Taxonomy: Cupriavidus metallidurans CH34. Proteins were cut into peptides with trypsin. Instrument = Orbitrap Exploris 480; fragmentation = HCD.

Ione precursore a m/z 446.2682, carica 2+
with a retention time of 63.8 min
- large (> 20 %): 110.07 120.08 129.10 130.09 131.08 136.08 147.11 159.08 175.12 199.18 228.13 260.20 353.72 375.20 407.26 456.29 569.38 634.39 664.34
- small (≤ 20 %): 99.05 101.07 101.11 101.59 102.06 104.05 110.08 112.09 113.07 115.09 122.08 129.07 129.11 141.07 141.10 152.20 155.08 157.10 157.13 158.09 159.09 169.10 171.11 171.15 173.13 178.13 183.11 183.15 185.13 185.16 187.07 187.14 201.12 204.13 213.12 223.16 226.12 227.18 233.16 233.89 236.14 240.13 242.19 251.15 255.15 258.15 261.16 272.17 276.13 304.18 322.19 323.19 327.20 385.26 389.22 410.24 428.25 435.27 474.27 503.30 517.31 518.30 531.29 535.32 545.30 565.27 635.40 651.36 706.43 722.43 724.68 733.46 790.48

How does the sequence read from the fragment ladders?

Precursor (2+) at m/z 446.2682: neutral mass 890.522 Da.

y ladder, read from the C-terminal end, beginning with water plus a proton (19.018):
y1 147.11: +128.09 = K
y2 260.20: +113.09 = L/I
y3 407.26: +147.06 = F
y4 535.32: +128.06 = Q
y5 634.39: +99.07 = V
y6 733.46: +99.07 = V
y7 790.48: +57.02 = G
MH+ exceeds the last y ion by 101.05, corresponding to T

b series, N-terminal end first, starting from the mass of a proton (1.007):
b2 159.08: +158.07 = a gap that may be A + S, or G + T (this step gives no order)
b3 258.15: +99.07 = V

Calculated mass 890.523 Da; matched peptide TGVVQFIK. The steps do not tell L from I, so the letters chosen there are not shown by the ladders.

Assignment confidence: almost certain, 99%
Identified fragments:
- 101.07: Imm-Q
- 101.11: Imm-K
- 120.08: Imm-F
- 129.10: y1-H2O
- 130.09: y1-NH3
- 131.08: a2
- 141.07: b2-H2O
- 147.11: y1
- 159.08: b2
- 240.13: b3-H2O
- 242.19: y2-H2O
- 258.15: b3
- 260.20: y2
- 327.20: internal-VVQ
- 375.20: internal-VQF
- 389.22: internal-QFI
- 407.26: y3
- 474.27: internal-VVQF
- 517.31: y4-H2O
- 518.30: y4-NH3
- 535.32: y4
- 634.39: y5
- 733.46: y6
- 790.48: y7